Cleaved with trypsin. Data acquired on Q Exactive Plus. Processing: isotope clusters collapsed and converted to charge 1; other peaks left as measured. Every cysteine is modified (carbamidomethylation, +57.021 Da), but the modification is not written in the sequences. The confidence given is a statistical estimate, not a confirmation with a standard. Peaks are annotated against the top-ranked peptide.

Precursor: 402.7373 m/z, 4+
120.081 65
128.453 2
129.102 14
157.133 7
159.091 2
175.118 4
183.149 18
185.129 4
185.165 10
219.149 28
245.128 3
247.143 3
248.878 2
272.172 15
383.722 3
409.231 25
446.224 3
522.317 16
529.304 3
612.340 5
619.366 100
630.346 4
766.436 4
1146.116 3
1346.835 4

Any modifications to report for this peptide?
Nope.

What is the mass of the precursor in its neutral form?
1606.920 Da, the result of (m/z minus 1.00728) times 4.

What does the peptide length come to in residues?
Length: 14 residues.

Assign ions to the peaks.
120.08 Imm-F | 157.13 a2 | 175.12 y1 | 185.13 b2 | 219.15 int. VF-CO | 245.13 int. FP | 247.14 int. VF | 272.17 y2 | 383.72 y6++ | 409.23 y3 | 446.22 int. KDTT | 522.32 y4 | 529.30 b5 | 612.34 b6-H2O | 619.37 y5 | 630.35 b6 | 766.44 y6

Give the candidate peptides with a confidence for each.
ALKDTTIVFPIHPR - 99%

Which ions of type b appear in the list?
b2, b5 and b6.